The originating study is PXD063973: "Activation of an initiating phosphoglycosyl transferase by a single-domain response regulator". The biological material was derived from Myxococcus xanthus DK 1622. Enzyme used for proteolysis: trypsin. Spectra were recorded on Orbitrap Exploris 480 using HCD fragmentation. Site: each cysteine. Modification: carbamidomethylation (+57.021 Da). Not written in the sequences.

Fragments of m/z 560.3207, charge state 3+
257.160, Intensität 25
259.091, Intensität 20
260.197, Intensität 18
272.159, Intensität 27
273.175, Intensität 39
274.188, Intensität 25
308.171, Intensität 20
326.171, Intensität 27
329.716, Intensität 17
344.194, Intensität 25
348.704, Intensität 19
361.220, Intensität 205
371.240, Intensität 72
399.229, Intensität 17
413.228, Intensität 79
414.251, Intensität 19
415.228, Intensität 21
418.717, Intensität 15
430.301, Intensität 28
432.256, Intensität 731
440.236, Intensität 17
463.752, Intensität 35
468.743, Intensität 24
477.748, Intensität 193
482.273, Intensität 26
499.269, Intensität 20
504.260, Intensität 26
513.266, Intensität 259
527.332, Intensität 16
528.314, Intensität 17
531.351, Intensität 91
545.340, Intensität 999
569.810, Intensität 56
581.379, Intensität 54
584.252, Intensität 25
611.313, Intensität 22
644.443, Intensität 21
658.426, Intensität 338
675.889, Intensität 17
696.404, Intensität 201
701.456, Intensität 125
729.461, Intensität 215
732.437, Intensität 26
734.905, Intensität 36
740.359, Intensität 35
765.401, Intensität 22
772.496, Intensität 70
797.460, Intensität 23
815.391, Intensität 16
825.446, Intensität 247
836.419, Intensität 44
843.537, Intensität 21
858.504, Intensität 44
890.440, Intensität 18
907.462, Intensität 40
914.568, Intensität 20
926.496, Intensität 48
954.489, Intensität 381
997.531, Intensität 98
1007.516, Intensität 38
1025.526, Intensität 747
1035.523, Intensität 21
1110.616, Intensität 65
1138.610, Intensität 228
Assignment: TNIGHLEAAAGITGLIK
ID confidence: probable
Also possible: none close
PTMs: none | Calculated mass: 1677.9414 Da | Share of listed intensity explained: 9% | Bond coverage: 10 of 16 | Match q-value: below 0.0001 | Protein: Polyketide synthase type I (MXAN_4530, Q1D3S5) | Residues: 507-523 | Taxon: Myxococcus xanthus | Precursor neutral mass: 1677.940 Da | Residues the ladder does not order: T1-N2, G4-E7, G14-L15, I16-K17
Peak annotations:
260.197	y(2)
430.301	y(4)
531.351	y(5)
644.443	y(6)
701.456	y(7)
772.496	y(8)
843.537	y(9)
914.568	y(10)
675.889	y(14)^2
732.437	y(15)^2
765.401	b(7)
836.419	b(8)
418.717	b(8)^2
907.462	b(9)
1035.523	b(11)
890.440	b(9)-NH3